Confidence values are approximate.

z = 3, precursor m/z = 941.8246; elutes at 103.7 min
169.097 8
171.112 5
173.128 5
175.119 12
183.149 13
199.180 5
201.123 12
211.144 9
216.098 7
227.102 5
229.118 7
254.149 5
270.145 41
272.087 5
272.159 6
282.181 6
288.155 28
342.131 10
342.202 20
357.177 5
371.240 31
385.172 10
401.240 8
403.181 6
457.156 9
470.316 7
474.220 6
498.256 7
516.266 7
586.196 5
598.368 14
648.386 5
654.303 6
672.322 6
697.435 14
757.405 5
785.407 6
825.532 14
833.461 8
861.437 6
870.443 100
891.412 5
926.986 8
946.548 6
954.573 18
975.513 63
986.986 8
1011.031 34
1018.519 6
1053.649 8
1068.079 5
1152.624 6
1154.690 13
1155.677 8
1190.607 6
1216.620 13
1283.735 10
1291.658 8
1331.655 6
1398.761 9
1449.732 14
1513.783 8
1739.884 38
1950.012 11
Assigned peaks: 175.119 is y1, 371.240 is y3, 598.368 is y5, 697.435 is y6, 825.532 is y7, 954.573 is y8, 1053.649 is y9, 1154.690 is y10, 1283.735 is y11, 1398.761 is y12, 1513.783 is y13, 1739.884 is y15, 870.443 is y15(2+), 926.986 is y16(2+), 1950.012 is y17, 975.513 is y17(2+), 1011.031 is y18(2+), 288.155 is b3, 401.240 is b4, 516.266 is b5, 861.437 is y15-H2O(2+), 270.145 is b3-H2O, 498.256 is b5-H2O, 672.322 is b7-H2O, 785.407 is b8-H2O, 169.097 is int AP, 173.128 is int SI-CO, 183.149 is int PL-CO, 201.123 is int SI, 211.144 is int PL, 227.102 is int PE, 229.118 is int LD, 282.181 is int LAP, 342.131 is int PED, 342.202 is int ILD, 403.181 is int LDSS, 457.156 is int PEDD, 586.196 is int PEDDE
Top hit: SSILDSSLAPLPEDDETVEKVQVPVR, high
PTMs: none | Formula: C122H203N31O45 | Mass error: -1.0 ppm | Matched intensity: 78% | Organism: Ruegeria pomeroyi
Further peaks fit a co-eluting peptide: VATYGTTDELNAFVGVAR, charge 2, m/z 942.48; its peaks: 171.112 is b2, 272.159 is b3, 648.386 is y6, 833.461 is y8, 946.548 is y9, 1291.658 is y12, 1449.732 is y14

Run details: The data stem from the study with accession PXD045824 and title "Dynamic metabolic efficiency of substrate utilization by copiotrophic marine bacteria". The study covers Alteromonas macleodii and Ruegeria pomeroyi DSS-3. Recorded for this sample: strain: DSS-3; material: cells; medium: glucose + acetate. The proteins had been digested by trypsin. Spectra were acquired on Orbitrap Fusion.